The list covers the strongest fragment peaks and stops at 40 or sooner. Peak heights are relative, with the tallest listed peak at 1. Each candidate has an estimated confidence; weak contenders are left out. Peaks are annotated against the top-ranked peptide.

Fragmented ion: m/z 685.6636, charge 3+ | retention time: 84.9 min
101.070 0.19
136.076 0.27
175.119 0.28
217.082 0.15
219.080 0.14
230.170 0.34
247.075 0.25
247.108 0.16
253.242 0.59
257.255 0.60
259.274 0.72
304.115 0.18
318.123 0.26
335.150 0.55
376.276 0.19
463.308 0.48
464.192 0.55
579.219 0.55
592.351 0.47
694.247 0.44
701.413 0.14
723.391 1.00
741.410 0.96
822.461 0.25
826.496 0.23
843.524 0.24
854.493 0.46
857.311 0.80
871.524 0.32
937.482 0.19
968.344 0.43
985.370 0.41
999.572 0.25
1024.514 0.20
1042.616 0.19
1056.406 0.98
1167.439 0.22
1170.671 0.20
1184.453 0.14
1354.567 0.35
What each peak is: 175.119 (y1), 335.150 (y2), 464.192 (y3), 579.219 (y4), 694.247 (y5), 857.311 (y6), 985.370 (y7), 1056.406 (y8), 1184.453 (y9), 1354.567 (y11), 701.413 (b4), 871.524 (b6), 999.572 (b7), 318.123 (y2-NH3), 968.344 (y7-NH3), 1167.439 (y9-NH3), 741.410 (b5-NH3), 854.493 (b6-NH3), 843.524 (a6), 101.070 (imm. Q), 136.076 (imm. Y), 230.170 (cleaved tag)
Leading candidate: [TMT6plex]-SRLDGLQAQYDDEC[Carbamidomethyl]R (confident, 99%)
Modified residues: a TMT 6/10/11-plex tag on the N-terminus and carbamidomethylation on C14; Error: -0.0 ppm; Share of listed intensity explained: 60%; Protein match: Uncharacterized protein (MGAL_10B077567, A0A8B6HIW0); Residues: 365-379; Organism: Mytilus galloprovincialis; Neutral mass: 2053.969 Da; Order not fixed by the main ion series: S1-D4, G5-L6

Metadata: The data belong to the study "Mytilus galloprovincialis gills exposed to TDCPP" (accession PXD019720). Sample from Mytilus galloprovincialis. The sample: run type: fraction series; material: gills; mixed conditions: control, solvent control (acetone) and TDCPP 10 µg/L at 7 and 28 days; extract: high pH reversed-phase peptide fraction; fraction: fraction 1. Digestion enzyme: trypsin. The spectra were recorded on LTQ Orbitrap Elite.